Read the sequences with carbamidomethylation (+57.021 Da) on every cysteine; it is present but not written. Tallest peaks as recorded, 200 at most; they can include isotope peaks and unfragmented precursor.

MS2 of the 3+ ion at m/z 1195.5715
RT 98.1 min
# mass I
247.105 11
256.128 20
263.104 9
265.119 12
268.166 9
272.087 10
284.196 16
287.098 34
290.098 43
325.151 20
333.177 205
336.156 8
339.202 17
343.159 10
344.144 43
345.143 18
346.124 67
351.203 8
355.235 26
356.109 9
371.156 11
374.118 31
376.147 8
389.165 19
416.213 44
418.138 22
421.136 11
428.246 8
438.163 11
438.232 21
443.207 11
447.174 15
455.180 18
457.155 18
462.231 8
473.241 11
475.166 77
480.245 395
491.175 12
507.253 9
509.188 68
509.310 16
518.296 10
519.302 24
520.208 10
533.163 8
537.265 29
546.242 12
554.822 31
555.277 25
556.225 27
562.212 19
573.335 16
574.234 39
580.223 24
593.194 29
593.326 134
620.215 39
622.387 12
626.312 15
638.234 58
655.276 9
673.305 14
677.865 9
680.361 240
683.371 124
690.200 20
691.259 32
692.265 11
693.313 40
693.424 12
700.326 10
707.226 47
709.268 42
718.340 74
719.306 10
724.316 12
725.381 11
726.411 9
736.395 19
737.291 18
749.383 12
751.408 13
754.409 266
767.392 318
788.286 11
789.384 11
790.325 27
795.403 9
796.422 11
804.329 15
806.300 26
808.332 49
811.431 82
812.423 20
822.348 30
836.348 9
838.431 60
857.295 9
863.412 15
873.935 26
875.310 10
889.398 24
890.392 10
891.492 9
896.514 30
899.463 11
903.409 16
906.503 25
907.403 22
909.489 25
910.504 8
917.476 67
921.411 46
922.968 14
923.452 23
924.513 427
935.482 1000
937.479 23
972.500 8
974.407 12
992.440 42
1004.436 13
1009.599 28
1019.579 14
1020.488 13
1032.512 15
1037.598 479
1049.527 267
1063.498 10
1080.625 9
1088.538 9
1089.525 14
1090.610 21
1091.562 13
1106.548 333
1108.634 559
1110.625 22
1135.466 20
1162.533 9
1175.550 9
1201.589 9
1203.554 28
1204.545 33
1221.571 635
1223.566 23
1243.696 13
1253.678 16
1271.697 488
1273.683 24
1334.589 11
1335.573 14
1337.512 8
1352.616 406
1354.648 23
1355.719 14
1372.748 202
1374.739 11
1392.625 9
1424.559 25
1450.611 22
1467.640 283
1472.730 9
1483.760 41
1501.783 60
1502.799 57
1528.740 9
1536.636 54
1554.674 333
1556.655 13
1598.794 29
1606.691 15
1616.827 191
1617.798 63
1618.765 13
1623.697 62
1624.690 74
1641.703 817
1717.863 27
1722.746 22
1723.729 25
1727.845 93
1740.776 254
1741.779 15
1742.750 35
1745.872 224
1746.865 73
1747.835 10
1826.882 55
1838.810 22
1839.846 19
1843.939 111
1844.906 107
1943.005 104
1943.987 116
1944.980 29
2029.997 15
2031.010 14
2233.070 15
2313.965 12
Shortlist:
1. KASEGPLAGILAYTEDEVVSSDMN[Deamidated]GNPASSIFDAK, near certain, 99%
Calculated monoisotopic mass: 3583.6876 Da
Error: +1.4 ppm
Protein's organism: Sordaria macrospora
Observed mass: 3583.693 Da
Fragment annotation: y3 +DAK = 333.177; y4 +F = 480.245; y5 +I = 593.326; y6 +S = 680.361; y7 +S = 767.392; y8 +A = 838.431; y9 +P = 935.482; y10 +N = 1049.527; y11 +G = 1106.548; y12 +N[Deamidated] = 1221.571; y13 +M = 1352.616; y14 +D = 1467.640; y15 +S = 1554.674; y16 +S = 1641.703; y17 +V = 1740.776; y18 +V = 1839.846; b4 = 416.213; b7 +GPL = 683.371; b8 +A = 754.409; b9 +G = 811.431; b10 +I = 924.513; b11 +L = 1037.598; b11^2+ = 519.302; b12 +A = 1108.634; b12^2+ = 554.822; b13 +Y = 1271.697; b14 +T = 1372.748; b15 +E = 1501.783; b16 +D = 1616.827; b17 +E = 1745.872; b18^2+ +V = 922.968; b19^2+ +V = 972.500; b22 +SSD = 2233.070; y4-H2O = 462.231; y7-H2O = 749.383; y9-H2O = 917.476; y11-H2O = 1088.538; y11-NH3 = 1089.525; y12-H2O = 1203.554; y12-NH3 = 1204.545; y14-NH3 = 1450.611; y16-H2O = 1623.697; y16-NH3 = 1624.690; b8-H2O = 736.395; b10-H2O = 906.503; b11-H2O = 1019.579; b13-H2O = 1253.678; b14-NH3 = 1355.719; b14-H2O^2+ = 677.865; b16-H2O = 1598.794; b17-H2O = 1727.845; a8 = 726.411; a10 = 896.514; a11 = 1009.599; a13 = 1243.696; a17 = 1717.863; int YT-H2O = 247.105; int PAS = 256.128; int FD = 263.104; int YT = 265.119; int GPL = 268.166; int SSD-H2O = 272.087; int GIL = 284.196; int N[Deamidated]GN = 287.098; int SSD = 290.098; int AYT = 336.156; int GPLA = 339.202; int PASS = 343.159; int DEV = 344.144; int ASEG = 345.143; int TED = 346.124; int LAGI = 355.235; int EDE-H2O = 356.109; int SEGP = 371.156; int EDE = 374.118; int VSSD = 389.165; int MN[Deamidated]GN = 418.138; int SSDM = 421.136; int TEDE = 475.166; int YTED = 509.188; b15 iso1 = 1502.799; y17 iso1 = 1741.779; b17 iso1 = 1746.865

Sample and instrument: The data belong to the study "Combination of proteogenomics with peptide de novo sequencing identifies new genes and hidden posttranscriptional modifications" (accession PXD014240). organism=Sordaria macrospora. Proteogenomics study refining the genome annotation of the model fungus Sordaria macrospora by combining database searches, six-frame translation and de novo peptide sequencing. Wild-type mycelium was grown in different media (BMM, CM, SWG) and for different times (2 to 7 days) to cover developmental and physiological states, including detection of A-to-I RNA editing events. The sample: strain: R19027 (wild type); genotype: wild type; genome: PRJNA391581; material: mycelium; time: 7 days; medium: BMM liquid medium; method: trypsin digestion, pH 8. Proteolysis: trypsin.